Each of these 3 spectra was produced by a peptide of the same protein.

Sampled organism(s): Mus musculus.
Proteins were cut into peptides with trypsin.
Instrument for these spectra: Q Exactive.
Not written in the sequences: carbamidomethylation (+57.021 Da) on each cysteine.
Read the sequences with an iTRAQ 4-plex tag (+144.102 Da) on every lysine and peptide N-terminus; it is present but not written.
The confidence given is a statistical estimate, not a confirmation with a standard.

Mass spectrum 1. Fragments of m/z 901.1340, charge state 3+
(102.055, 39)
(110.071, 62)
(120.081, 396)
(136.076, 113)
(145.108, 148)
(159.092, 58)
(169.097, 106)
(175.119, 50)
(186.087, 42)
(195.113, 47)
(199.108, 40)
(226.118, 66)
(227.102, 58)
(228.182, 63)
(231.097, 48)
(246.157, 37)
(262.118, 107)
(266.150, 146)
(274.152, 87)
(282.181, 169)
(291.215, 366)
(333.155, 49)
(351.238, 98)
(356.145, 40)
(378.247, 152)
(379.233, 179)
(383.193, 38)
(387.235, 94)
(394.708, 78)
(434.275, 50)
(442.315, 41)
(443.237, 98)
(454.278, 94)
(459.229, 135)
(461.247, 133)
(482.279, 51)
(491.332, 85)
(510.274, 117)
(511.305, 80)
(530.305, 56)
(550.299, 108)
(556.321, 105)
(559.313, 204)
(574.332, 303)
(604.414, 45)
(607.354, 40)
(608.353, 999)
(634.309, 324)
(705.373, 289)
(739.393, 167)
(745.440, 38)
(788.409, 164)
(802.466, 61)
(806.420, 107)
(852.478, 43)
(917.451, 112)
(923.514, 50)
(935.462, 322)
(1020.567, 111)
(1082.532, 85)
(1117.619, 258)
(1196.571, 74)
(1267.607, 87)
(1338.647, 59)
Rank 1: SAGTLMTEFNAAFVPPALMPGYK (99%)
Annotation:
| m/z | ion |
|---|---|
| 291.215 | y1 |
| 454.278 | y2 |
| 511.305 | y3 |
| 608.353 | y4 |
| 739.393 | y5 |
| 852.478 | y6 |
| 923.514 | y7 |
| 1020.567 | y8 |
| 1117.619 | y9 |
| 559.313 | y9 2+ |
| 461.247 | b4 |
| 574.332 | b5 |
| 705.373 | b6 |
| 806.420 | b7 |
| 935.462 | b8 |
| 1082.532 | b9 |
| 1196.571 | b10 |
| 1267.607 | b11 |
| 1338.647 | b12 |
| 443.237 | b4-H2O |
| 556.321 | b5-H2O |
| 788.409 | b7-H2O |
| 917.451 | b8-H2O |
| 169.097 | int PA |
| 186.087 | int NA |
| 195.113 | int PP |
| 231.097 | int TE |
| 262.118 | int FN |
| 266.150 | int PPA |
| 282.181 | int PAL |
| 333.155 | int FNA |
| 379.233 | int PPAL |
| 510.274 | int PPALM |
| 102.055 | immonium E |
| 120.081 | immonium F |
| 136.076 | immonium Y |
| 145.108 | cleaved tag |

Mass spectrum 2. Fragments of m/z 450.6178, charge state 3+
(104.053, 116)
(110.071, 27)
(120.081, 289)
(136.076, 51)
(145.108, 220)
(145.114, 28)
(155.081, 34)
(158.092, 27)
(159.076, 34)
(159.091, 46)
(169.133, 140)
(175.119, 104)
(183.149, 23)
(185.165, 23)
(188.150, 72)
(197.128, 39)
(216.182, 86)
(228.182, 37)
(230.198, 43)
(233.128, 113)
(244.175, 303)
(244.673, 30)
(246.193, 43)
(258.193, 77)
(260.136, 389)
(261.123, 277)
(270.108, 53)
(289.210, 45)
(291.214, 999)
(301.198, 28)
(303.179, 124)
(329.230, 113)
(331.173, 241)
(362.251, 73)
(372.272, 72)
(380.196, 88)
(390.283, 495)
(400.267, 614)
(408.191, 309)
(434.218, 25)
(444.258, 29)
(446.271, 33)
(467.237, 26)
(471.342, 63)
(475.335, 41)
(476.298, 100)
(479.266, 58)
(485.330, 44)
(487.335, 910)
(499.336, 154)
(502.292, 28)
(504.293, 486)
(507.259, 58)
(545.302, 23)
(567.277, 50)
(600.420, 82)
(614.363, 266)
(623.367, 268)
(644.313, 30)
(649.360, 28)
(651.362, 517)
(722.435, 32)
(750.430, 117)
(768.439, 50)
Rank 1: VPYFVLPVK (99%)
Annotation:
| m/z | ion |
|---|---|
| 291.214 | y1 |
| 390.283 | y2 |
| 487.335 | y3 |
| 600.420 | y4 |
| 244.175 | b1 |
| 504.293 | b3 |
| 651.362 | b4 |
| 750.430 | b5 |
| 372.272 | y2-H2O |
| 216.182 | a1 |
| 476.298 | a3 |
| 623.367 | a4 |
| 722.435 | a5 |
| 169.133 | int PV-CO |
| 197.128 | int PV |
| 233.128 | int PY-CO |
| 261.123 | int PY |
| 408.191 | int PYF |
| 507.259 | int PYFV |
| 120.081 | immonium F |
| 136.076 | immonium Y |
| 145.108 | cleaved tag |

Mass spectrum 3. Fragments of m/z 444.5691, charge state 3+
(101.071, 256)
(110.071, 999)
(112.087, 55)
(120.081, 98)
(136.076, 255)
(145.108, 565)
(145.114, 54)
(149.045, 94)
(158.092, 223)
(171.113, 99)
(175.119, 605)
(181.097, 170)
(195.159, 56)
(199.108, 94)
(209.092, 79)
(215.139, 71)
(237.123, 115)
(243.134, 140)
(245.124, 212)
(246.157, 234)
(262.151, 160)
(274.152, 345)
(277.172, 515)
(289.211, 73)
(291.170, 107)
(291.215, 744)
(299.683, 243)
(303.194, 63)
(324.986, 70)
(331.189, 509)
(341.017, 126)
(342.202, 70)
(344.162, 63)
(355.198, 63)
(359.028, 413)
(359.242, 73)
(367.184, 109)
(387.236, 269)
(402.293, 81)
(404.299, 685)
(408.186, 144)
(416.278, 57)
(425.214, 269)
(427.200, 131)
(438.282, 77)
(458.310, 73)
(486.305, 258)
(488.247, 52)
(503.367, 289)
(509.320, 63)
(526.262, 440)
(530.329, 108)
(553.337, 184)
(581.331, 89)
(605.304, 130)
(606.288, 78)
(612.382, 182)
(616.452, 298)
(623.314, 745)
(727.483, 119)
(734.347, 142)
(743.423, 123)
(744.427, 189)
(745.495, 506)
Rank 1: WLHQPTYSR (99%)
Annotation:
| m/z | ion |
|---|---|
| 175.119 | y1 |
| 262.151 | y2 |
| 425.214 | y3 |
| 526.262 | y4 |
| 623.314 | y5 |
| 331.189 | b1 |
| 581.331 | b3 |
| 291.170 | b3 2+ |
| 355.198 | b4 2+ |
| 158.092 | y1-NH3 |
| 245.124 | y2-NH3 |
| 408.186 | y3-NH3 |
| 605.304 | y5-H2O |
| 606.288 | y5-NH3 |
| 734.347 | y6-NH3 |
| 367.184 | y6-H2O 2+ |
| 303.194 | a1 |
| 416.278 | a2 |
| 553.337 | a3 |
| 101.071 | immonium Q |
| 110.071 | immonium H |
| 112.087 | immonium R-NH3 |
| 136.076 | immonium Y |
| 145.108 | cleaved tag |

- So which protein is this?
  Ciliary microtubule inner protein 2C (Cimip2c, Q9DAS2).

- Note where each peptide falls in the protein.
  SAGTLMTEFNAAFVPPALMPGYK (5-27), WLHQPTYSR (91-99), VPYFVLPVK (134-142).

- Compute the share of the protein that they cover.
  41 of 200 residues (20%).